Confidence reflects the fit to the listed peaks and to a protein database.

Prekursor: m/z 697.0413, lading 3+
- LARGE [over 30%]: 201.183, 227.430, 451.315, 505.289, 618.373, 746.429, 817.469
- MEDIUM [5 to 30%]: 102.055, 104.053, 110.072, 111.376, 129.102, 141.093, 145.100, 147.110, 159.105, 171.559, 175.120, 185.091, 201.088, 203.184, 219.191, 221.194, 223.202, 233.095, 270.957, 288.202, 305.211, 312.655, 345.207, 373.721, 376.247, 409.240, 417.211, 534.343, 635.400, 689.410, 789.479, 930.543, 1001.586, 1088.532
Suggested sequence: [+304.2054]-AELAGALAEM[+15.9949]ETMK[+304.2054]
Reliability: 60%
Lower-ranked matches: [+304.2054]-AELAGALAEMETM[+15.9949]K[+304.2054] 40%
The fragments leave the site open.
From protein: Rab GTPase-binding effector protein 2 (RABEP2, A0A452FRQ6); Position in protein: 44-57; Neutral mass: 2088.102 Da
Peak assignments under the best match:
102.055,imm. E
104.053,imm. M
233.095,int(TM)
305.211,intact tag
376.247,b(1)
451.315,y(1)
505.289,b(2)
618.373,b(3)
689.410,b(4)
746.429,b(5)
817.469,b(6)
930.543,b(7)
1001.586,b(8)

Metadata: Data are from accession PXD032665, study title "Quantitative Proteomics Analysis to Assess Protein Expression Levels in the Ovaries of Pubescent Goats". The sample was sourced from Capra hircus. Ovarian proteins extracted, trypsin digested, iTRAQ labelled and pooled; Easy-nLC 1200 C18 nano-LC (60 min gradient) coupled to Orbitrap Exploris 480, nano-ESI positive, data-dependent acquisition with HCD. Proteolytic enzyme: trypsin.